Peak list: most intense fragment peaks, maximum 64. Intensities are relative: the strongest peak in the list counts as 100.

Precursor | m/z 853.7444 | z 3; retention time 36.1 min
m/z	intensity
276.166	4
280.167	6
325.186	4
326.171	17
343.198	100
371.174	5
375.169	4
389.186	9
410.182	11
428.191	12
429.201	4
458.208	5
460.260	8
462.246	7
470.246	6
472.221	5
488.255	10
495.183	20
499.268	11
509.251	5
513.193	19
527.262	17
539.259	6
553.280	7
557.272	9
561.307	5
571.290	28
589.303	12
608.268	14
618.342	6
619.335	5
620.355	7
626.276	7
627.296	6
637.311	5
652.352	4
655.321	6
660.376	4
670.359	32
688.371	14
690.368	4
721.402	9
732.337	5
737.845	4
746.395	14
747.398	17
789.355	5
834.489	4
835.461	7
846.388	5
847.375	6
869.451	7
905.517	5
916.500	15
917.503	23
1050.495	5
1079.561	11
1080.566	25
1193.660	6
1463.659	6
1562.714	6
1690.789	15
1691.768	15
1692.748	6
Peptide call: ISATDTNMKEDWAVGAPSWGVPNL
How sure: possible
Neutral mass: 2558.211 Da
Fragment ions:
- 343.20: y3
- 326.17: y3-NH3
- 527.26: internal PSWGV
- 1690.79: b16
- 428.19: internal PSWG
- 1079.56: y11-NH3
- 389.19: internal MKE
- 869.45: y8
- 1562.71: b14
- 1463.66: b13
- 1050.50: b20-H2O++
- 371.17: internal PSW
- 732.34: b13++
- 472.22: internal DWAV
- 325.19: y3-H2O

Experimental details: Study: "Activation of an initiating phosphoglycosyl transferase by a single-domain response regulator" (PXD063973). The sample is from Myxococcus xanthus DK 1622. Conditions of this sample: strain: DK1622 background; material: cells. The digest was prepared with trypsin. Instrument: Orbitrap Exploris 480; fragmentation: HCD.